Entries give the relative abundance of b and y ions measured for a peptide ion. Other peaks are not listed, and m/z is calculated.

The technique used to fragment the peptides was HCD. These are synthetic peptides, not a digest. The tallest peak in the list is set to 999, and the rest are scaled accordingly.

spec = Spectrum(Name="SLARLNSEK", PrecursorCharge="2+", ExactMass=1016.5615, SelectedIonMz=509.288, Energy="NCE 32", msms=[(147.113, 749, "y1+"), (201.123, 300, "b2+"), (272.160, 30, "b3+"), (276.155, 90, "y2+"), (328.198, 20, "b6++"), (363.187, 160, "y3+"), (371.714, 60, "b7++"), (409.230, 70, "y7++"), (428.262, 150, "b4+"), (465.772, 120, "y8++"), (477.230, 60, "y4+"), (541.346, 80, "b5+"), (590.314, 80, "y5+"), (655.389, 320, "b6+"), (742.421, 430, "b7+"), (746.416, 50, "y6+"), (817.453, 410, "y7+"), (871.463, 999, "b8+"), (930.537, 20, "y8+")])

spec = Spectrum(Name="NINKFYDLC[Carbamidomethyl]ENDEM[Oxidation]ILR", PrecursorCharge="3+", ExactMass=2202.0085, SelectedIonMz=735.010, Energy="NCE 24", msms=[(175.119, 599, "y1+"), (228.134, 533, "b2+"), (288.203, 444, "y2+"), (342.177, 67, "b3+"), (396.700, 44, "y6++"), (401.287, 266, "y3+"), (448.219, 244, "b7++"), (453.721, 111, "y7++"), (470.272, 89, "b4+"), (504.761, 200, "b8++"), (518.242, 111, "y8++"), (548.323, 289, "y4+"), (584.776, 89, "b9++"), (598.258, 533, "y9++"), (617.341, 200, "b5+"), (649.298, 67, "b10++"), (654.800, 133, "y10++"), (677.365, 422, "y5+"), (706.319, 22, "b11++"), (712.313, 44, "y11++"), (763.833, 44, "b12++"), (780.404, 266, "b6+"), (792.392, 577, "y6+"), (828.354, 44, "b13++"), (867.379, 22, "y13++"), (895.431, 910, "b7+"), (901.872, 89, "b14++"), (906.435, 999, "y7+"), (931.427, 89, "y14++"), (958.414, 67, "b15++"), (988.448, 733, "y15++"), (1008.515, 666, "b8+"), (1035.478, 843, "y8+"), (1044.990, 22, "y16++"), (1168.546, 133, "b9+"), (1195.508, 400, "y9+"), (1297.588, 89, "b10+"), (1308.592, 22, "y10+"), (1423.619, 22, "y11+"), (1586.682, 22, "y12+")])

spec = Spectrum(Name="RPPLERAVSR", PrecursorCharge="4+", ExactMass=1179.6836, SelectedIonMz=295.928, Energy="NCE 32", msms=[(175.119, 539, "y1+"), (254.161, 999, "b2+"), (262.151, 140, "y2+"), (294.682, 190, "y5++"), (359.204, 430, "y6++"), (361.219, 110, "y3+"), (415.746, 420, "y7++"), (432.257, 360, "y4+"), (464.272, 220, "y8++")])

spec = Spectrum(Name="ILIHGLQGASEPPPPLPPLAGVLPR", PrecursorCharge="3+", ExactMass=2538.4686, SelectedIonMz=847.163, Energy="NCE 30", msms=[(175.119, 20, "y1+"), (227.175, 20, "b2+"), (272.172, 20, "y2+"), (385.256, 20, "y3+"), (411.763, 60, "y8++"), (452.274, 20, "b9++"), (460.290, 629, "y9++"), (477.318, 70, "b4+"), (534.340, 70, "b5+"), (541.346, 40, "y5+"), (560.311, 30, "b11++"), (565.358, 30, "y11++"), (608.838, 90, "b12++"), (612.383, 50, "y6+"), (613.885, 879, "y12++"), (647.424, 100, "b6+"), (657.364, 70, "b13++"), (662.411, 549, "y13++"), (705.891, 50, "b14++"), (710.937, 999, "y14++"), (725.467, 30, "y7+"), (754.417, 20, "b15++"), (775.482, 130, "b7+"), (822.520, 130, "y8+"), (832.504, 60, "b8+"), (903.541, 230, "b9+"), (919.572, 589, "y9+"), (990.573, 90, "b10+"), (1032.656, 40, "y10+"), (1119.616, 490, "b11+"), (1129.709, 360, "y11+"), (1216.668, 90, "b12+"), (1226.762, 430, "y12+"), (1313.721, 20, "b13+"), (1323.815, 140, "y13+"), (1420.867, 30, "y14+"), (1620.911, 30, "b16+")])

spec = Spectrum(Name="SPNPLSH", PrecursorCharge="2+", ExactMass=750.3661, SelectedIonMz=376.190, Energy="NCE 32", msms=[(156.077, 649, "y1+"), (185.092, 330, "b2+"), (227.126, 150, "y4++"), (243.109, 919, "y2+"), (299.135, 40, "b3+"), (332.674, 270, "y6++"), (356.193, 170, "y3+"), (396.188, 30, "b4+"), (453.246, 999, "y4+"), (567.289, 270, "y5+"), (596.304, 30, "b6+")])

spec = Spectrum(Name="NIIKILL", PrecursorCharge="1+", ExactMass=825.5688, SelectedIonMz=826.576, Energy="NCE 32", msms=[(228.134, 999, "b2+"), (341.218, 799, "b3+"), (469.313, 160, "b4+"), (486.365, 250, "y4+"), (582.397, 889, "b5+"), (599.449, 80, "y5+"), (695.481, 330, "b6+")])

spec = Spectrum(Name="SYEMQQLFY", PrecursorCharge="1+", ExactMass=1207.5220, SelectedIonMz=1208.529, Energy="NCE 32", msms=[(182.081, 20, "y1+"), (251.103, 529, "b2+"), (329.150, 90, "y2+"), (380.145, 999, "b3+"), (511.186, 210, "b4+"), (570.292, 10, "y4+"), (639.244, 140, "b5+"), (767.303, 120, "b6+"), (880.387, 50, "b7+")])

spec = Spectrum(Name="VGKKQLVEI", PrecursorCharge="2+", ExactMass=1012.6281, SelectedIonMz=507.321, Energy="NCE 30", msms=[(132.102, 408, "y1+"), (157.097, 183, "b2+"), (261.145, 267, "y2+"), (327.719, 84, "b6++"), (377.253, 450, "b7++"), (429.276, 155, "y7++"), (441.774, 999, "b8++"), (457.787, 436, "y8++"), (541.346, 127, "b5+"), (654.430, 549, "b6+"), (729.451, 127, "y6+"), (753.498, 859, "b7+"), (882.541, 239, "b8+")])

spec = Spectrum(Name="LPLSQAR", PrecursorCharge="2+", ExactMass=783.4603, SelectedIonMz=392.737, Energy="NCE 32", msms=[(175.119, 300, "y1+"), (211.144, 180, "b2+"), (246.156, 30, "y2+"), (336.195, 440, "y6++"), (374.215, 50, "y3+"), (461.247, 999, "y4+"), (574.331, 989, "y5+"), (671.383, 450, "y6+")])

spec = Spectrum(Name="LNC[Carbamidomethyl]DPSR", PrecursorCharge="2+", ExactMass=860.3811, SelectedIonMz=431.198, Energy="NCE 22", msms=[(175.119, 30, "y1+"), (228.134, 490, "b2+"), (317.634, 160, "y5++"), (359.204, 699, "y3+"), (374.656, 230, "y6++"), (388.165, 90, "b3+"), (474.231, 240, "y4+"), (503.192, 70, "b4+"), (634.261, 999, "y5+"), (748.304, 430, "y6+")])

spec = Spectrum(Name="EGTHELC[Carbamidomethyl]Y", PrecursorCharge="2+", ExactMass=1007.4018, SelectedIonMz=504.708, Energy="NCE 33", msms=[(182.081, 999, "y1+"), (187.071, 14, "b2+"), (342.112, 328, "y2+"), (425.178, 185, "b4+"), (554.221, 442, "b5+"), (667.305, 400, "b6+"), (827.335, 143, "b7+")])

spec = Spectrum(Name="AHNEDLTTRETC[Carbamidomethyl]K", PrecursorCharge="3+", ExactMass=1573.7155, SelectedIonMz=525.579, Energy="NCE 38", msms=[(147.113, 170, "y1+"), (209.103, 999, "b2+"), (307.143, 160, "y2+"), (323.146, 90, "b3+"), (397.695, 20, "y6++"), (408.191, 80, "y3+"), (448.219, 70, "y7++"), (452.189, 30, "b4+"), (504.761, 210, "y8++"), (537.234, 50, "y4+"), (562.274, 90, "y9++"), (567.216, 120, "b5+"), (584.273, 20, "b10++"), (626.796, 130, "y10++"), (634.797, 20, "b11++"), (680.300, 50, "b6+"), (683.817, 290, "y11++"), (693.335, 60, "y5+"), (752.346, 30, "y12++"), (794.383, 150, "y6+"), (895.430, 290, "y7+"), (1008.514, 130, "y8+"), (1123.541, 170, "y9+"), (1252.584, 20, "y10+")])

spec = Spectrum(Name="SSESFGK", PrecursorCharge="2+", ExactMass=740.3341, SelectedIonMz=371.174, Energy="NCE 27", msms=[(147.113, 190, "y1+"), (175.071, 500, "b2+"), (204.134, 589, "y2+"), (304.114, 30, "b3+"), (327.658, 60, "y6++"), (351.203, 320, "y3+"), (438.235, 819, "y4+"), (567.277, 999, "y5+"), (654.309, 719, "y6+")])

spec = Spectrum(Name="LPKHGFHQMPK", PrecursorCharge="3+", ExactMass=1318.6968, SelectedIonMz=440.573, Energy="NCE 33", msms=[(147.113, 360, "y1+"), (211.144, 70, "b2+"), (244.166, 929, "y2+"), (320.665, 100, "y5++"), (339.239, 20, "b3+"), (375.206, 140, "y3+"), (394.200, 30, "y6++"), (409.227, 60, "b7++"), (422.710, 80, "y7++"), (473.256, 120, "b8++"), (491.240, 999, "y8++"), (503.265, 100, "y4+"), (538.777, 70, "b9++"), (555.287, 270, "y9++"), (603.814, 480, "y10++"), (640.324, 110, "y5+"), (787.392, 50, "y6+"), (844.413, 260, "y7+"), (981.472, 210, "y8+"), (1109.567, 10, "y9+")])